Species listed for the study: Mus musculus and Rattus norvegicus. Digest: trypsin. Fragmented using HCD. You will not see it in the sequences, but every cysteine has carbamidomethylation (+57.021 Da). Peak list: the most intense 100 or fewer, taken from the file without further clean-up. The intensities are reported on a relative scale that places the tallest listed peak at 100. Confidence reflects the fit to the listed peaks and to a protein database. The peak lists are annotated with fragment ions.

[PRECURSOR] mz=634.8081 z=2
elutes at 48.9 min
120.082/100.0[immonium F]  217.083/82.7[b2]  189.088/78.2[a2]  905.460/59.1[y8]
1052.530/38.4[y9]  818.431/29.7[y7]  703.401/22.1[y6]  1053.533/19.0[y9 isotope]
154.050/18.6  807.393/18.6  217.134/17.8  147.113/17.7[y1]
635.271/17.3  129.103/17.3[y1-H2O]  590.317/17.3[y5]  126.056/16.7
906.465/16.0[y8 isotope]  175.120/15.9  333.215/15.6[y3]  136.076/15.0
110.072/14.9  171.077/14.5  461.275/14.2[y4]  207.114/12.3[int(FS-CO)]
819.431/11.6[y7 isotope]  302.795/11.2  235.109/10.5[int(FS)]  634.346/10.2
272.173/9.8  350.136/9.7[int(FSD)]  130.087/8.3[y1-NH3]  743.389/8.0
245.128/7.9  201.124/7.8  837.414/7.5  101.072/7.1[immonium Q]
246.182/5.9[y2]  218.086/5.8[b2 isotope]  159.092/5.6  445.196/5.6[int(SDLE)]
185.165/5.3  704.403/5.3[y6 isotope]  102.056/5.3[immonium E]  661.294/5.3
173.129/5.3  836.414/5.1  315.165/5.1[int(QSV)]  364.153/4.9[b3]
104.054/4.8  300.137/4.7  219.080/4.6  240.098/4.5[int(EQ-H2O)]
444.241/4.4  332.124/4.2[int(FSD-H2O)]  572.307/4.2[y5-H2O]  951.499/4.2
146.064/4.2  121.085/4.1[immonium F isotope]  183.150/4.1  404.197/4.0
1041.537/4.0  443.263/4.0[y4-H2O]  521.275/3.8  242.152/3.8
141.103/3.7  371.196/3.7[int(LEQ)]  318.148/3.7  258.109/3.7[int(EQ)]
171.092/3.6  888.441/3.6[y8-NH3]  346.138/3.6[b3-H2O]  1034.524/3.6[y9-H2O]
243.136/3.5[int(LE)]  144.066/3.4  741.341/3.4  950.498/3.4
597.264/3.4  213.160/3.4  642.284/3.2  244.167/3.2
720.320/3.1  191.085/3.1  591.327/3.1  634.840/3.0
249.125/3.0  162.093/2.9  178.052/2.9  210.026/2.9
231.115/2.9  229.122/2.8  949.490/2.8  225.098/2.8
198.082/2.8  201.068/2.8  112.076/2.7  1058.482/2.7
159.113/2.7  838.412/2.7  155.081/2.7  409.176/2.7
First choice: SEFSDLEQSVK
ID confidence: 0.99
Chemical formula: C54H85N13O22
Theoretical neutral mass: 1267.5932 Da
Error: +6.6 ppm
Explained intensity: 64%
Order not fixed by the main ion series: S1-E2